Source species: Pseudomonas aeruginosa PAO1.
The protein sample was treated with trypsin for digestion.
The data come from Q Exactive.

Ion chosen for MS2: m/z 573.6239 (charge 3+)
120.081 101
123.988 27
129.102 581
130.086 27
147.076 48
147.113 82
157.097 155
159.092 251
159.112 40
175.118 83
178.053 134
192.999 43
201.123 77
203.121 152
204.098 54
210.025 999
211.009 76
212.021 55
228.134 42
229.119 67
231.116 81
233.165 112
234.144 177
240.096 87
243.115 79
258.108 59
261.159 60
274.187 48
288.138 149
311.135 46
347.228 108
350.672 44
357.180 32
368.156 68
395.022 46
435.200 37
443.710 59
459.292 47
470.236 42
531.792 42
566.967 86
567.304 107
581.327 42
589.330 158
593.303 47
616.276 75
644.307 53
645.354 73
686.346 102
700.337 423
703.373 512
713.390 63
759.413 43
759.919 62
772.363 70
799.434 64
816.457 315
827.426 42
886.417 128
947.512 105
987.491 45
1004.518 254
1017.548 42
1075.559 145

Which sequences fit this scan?
GVMVEQAGMLNNQLSK, 0.99

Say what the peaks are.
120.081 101 ?
123.988 27 ?
129.102 581 a2
130.086 27 y1-NH3
147.076 48 ?
147.113 82 y1
157.097 155 b2
159.092 251 ?
159.112 40 ?
175.118 83 ?
178.053 134 ?
192.999 43 ?
201.123 77 int. LS
203.121 152 int. VM-CO
204.098 54 ?
210.025 999 ?
211.009 76 ?
212.021 55 ?
228.134 42 int. LN
229.119 67 int. VE
231.116 81 int. VM
233.165 112 ?
234.144 177 y2
240.096 87 int. EQ-H2O
243.115 79 ?
258.108 59 int. EQ
261.159 60 ?
274.187 48 ?
288.138 149 b3
311.135 46 ?
347.228 108 y3
350.672 44 ?
357.180 32 ?
368.156 68 ?
395.022 46 ?
435.200 37 ?
443.710 59 ?
459.292 47 ?
470.236 42 int. LNNQ
531.792 42 ?
566.967 86 ?
567.304 107 ?
581.327 42 ?
589.330 158 y5
593.303 47 y11-H2O^2
616.276 75 ?
644.307 53 b6
645.354 73 ?
686.346 102 y6-NH3
700.337 423 ?
703.373 512 y6
713.390 63 ?
759.413 43 ?
759.919 62 ?
772.363 70 b8
799.434 64 y7-NH3
816.457 315 y7
827.426 42 ?
886.417 128 ?
947.512 105 ?
987.491 45 y9-NH3
1004.518 254 y9
1017.548 42 ?
1075.559 145 y10

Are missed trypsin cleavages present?
No missed sites.

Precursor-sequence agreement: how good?
Error in ppm: +0.4 (calculated m/z 573.6237).

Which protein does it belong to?
PvdL (pvdL, Q9I157), residues 3879 to 3894.